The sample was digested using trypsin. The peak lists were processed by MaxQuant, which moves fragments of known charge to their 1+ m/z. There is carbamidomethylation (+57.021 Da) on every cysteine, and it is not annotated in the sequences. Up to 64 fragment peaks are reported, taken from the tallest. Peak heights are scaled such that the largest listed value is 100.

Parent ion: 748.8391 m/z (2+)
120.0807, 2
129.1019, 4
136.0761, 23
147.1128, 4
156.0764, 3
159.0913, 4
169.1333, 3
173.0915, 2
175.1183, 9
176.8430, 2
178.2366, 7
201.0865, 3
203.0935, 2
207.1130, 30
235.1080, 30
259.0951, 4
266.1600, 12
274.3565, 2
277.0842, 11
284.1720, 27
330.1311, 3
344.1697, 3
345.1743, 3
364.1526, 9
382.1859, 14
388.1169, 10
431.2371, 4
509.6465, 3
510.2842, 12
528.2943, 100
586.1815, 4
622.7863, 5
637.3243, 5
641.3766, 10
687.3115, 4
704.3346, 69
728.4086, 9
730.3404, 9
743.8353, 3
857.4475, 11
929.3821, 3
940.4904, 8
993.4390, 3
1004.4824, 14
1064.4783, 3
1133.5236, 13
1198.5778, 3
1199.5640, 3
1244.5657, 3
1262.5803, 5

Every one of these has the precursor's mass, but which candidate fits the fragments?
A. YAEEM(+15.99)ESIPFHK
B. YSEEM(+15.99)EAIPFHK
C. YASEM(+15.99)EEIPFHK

Answer: A
The b and y ion matches total 12 for A, 5 for B and 7 for C.

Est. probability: 99%
Ion assignments: 120.0807 Imm-F, 129.1019 y1-H2O, 136.0761 Imm-Y, 147.1128 y1, 173.0915 int(AE-CO), 201.0865 int(AE), 207.1130 a2, 235.1080 b2, 266.1600 y2-H2O, 277.0842 int(EM(+15.99)), 284.1720 y2, 330.1311 int(AEE), 364.1526 b3, 382.1859 int(PFH), 431.2371 y3, 510.2842 y4-H2O, 528.2943 y4, 622.7863 y10-H2O^2+, 641.3766 y5, 728.4086 y6, 857.4475 y7, 940.4904 y8-CH4SO, 1004.4824 y8, 1133.5236 y9, 1198.5778 y10-CH4SO, 1244.5657 y10-H2O, 1262.5803 y10